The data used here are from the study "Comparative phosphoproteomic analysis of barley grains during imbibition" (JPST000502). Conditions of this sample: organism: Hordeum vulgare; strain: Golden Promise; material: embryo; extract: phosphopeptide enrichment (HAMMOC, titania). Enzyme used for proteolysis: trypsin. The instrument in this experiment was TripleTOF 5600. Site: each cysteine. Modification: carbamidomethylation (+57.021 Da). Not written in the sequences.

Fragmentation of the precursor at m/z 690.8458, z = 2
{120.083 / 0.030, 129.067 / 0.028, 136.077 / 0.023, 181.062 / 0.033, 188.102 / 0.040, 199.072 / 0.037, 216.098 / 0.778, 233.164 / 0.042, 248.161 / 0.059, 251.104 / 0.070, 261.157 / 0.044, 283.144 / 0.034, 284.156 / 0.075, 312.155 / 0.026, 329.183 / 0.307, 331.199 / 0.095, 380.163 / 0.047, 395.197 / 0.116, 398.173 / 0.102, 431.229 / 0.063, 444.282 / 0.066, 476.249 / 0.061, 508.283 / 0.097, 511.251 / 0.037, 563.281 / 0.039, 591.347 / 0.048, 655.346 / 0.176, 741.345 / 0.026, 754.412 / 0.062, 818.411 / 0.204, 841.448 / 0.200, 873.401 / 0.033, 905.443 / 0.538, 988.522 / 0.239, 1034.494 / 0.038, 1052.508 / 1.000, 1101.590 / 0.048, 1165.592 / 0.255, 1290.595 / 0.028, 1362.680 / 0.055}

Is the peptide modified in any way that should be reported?
Yes, namely oxidation on M9.

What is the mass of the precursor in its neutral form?
In daltons, 1379.677, from (m/z − 1.00728) × 2.

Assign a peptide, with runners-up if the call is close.
TNIFSYFLM[Oxidation]TK
ID confidence: 99%

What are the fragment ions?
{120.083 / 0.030 imm. F, 129.067 / 0.028 unknown, 136.077 / 0.023 imm. Y, 181.062 / 0.033 unknown, 188.102 / 0.040 a2, 199.072 / 0.037 b2-NH3, 216.098 / 0.778 b2, 233.164 / 0.042 int(IF-CO), 248.161 / 0.059 y2, 251.104 / 0.070 int(SY), 261.157 / 0.044 int(IF), 283.144 / 0.034 unknown, 284.156 / 0.075 unknown, 312.155 / 0.026 b3-NH3, 329.183 / 0.307 b3, 331.199 / 0.095 y3-CH4SO, 380.163 / 0.047 int(FSY-H2O), 395.197 / 0.116 y3, 398.173 / 0.102 int(FSY), 431.229 / 0.063 unknown, 444.282 / 0.066 y4-CH4SO, 476.249 / 0.061 b4, 508.283 / 0.097 y4, 511.251 / 0.037 int(IFSY), 563.281 / 0.039 b5, 591.347 / 0.048 y5-CH4SO, 655.346 / 0.176 y5, 741.345 / 0.026 unknown, 754.412 / 0.062 y6-CH4SO, 818.411 / 0.204 y6, 841.448 / 0.200 y7-CH4SO, 873.401 / 0.033 b7, 905.443 / 0.538 y7, 988.522 / 0.239 unknown, 1034.494 / 0.038 y8-H2O, 1052.508 / 1.000 y8, 1101.590 / 0.048 y9-CH4SO, 1165.592 / 0.255 y9, 1290.595 / 0.028 unknown, 1362.680 / 0.055 unknown}

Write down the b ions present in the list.
b2, b3, b4, b5 and b7.

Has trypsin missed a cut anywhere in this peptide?
No missed sites.

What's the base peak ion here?
m/z 1052.508 corresponds to y8, i.e. the last 8 residues (FSYFLMTK), charge 1+.